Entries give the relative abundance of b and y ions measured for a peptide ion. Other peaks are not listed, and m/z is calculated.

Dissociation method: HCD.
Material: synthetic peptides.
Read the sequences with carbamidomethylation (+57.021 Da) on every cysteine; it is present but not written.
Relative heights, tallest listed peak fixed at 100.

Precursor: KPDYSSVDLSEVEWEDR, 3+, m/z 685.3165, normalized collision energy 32
[175.119 35] <y1>; [226.155 12] <b2>; [290.146 29] <y2>;
[341.182 5] <b3>; [419.188 27] <y3>; [446.706 11] <b8²⁺>;
[504.245 7] <b4>; [546.764 8] <b10²⁺>; [591.277 10] <b5>;
[605.268 93] <y4>; [678.309 23] <b6>; [734.310 100] <y5>;
[777.378 20] <b7>; [818.380 18] <b14²⁺>; [833.379 76] <y6>;
[892.405 79] <b8>; [962.421 38] <y7>; [963.424 13] <y16²⁺>;
[1005.489 17] <b9>; [1049.453 36] <y8>; [1092.521 9] <b10>;
[1221.563 24] <b11>; [1449.674 6] <b13>

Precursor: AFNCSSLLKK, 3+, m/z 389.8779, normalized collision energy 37
[147.113 100] <y1>; [194.650 1] <y3²⁺>; [219.113 28] <b2>;
[251.192 1] <y4²⁺>; [275.208 92] <y2>; [294.708 3] <y5²⁺>;
[333.156 5] <b3>; [338.224 6] <y6²⁺>; [388.292 47] <y3>;
[418.239 14] <y7²⁺>; [475.260 3] <y8²⁺>; [493.186 2] <b4>;
[501.376 20] <y4>; [588.408 32] <y5>; [675.440 46] <y6>;
[835.471 19] <y7>; [949.514 4] <y8>

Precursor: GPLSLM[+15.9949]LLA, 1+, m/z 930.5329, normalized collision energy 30
[155.081 18] <b2>; [268.166 62] <b3>; [355.198 41] <b4>;
[463.258 38] <y4>; [468.282 57] <b5>; [615.317 61] <b6>;
[728.401 100] <b7>; [841.485 44] <b8>